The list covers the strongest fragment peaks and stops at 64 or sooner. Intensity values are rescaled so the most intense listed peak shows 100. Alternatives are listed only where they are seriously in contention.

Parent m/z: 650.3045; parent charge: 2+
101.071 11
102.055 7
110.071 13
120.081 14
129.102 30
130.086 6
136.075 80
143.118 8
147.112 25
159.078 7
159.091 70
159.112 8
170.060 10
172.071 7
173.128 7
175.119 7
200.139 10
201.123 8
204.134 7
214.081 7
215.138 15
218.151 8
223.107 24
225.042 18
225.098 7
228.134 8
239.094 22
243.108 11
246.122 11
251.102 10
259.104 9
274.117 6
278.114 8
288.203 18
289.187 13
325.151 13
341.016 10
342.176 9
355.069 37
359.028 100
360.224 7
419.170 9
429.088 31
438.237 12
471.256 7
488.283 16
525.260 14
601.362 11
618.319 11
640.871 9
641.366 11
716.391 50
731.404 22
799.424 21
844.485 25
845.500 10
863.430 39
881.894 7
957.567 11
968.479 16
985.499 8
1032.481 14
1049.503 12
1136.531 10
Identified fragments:
- y1 +K, 147.112
- y2 +A, 218.151
- y3 +A, 289.187
- y4 +A, 360.224
- y5 +Q, 488.283
- y6 +I, 601.362
- y7 +D, 716.391
- y8 +M(+15.99), 863.430
- y9 +W, 1049.503
- y9++, 525.260
- y10 +S, 1136.531
- b2 +YS, 251.102
- y1-H2O, 129.102
- y1-NH3, 130.086
- y2-H2O, 200.139
- y2-NH3, 201.123
- y5-NH3, 471.256
- y8-CH4SO, 799.424
- y9-NH3, 1032.481
- b3-H2O, 419.170
- a2, 223.107
- SW-CO internal, 246.122
- SW internal, 274.117
- QAAA internal, 342.176
- imm Q, 101.071
- imm Y, 136.075
- imm W, 159.091
ID: YSWM(+15.99)DIQAAAK - secure, 99%
Modified residues: oxidation on M4; Chemical formula: C58H86N14O18S; Explained intensity: 49%; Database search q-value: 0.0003; Neutral mass: 1298.594 Da; Residues whose order the peaks leave open: none

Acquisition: The specimen is from Flavobacterium johnsoniae. Proteins were subjected to digestion with trypsin. Spectra were acquired on Q Exactive Plus. Fragments with a clear isotope pattern were recalculated as singly charged ions.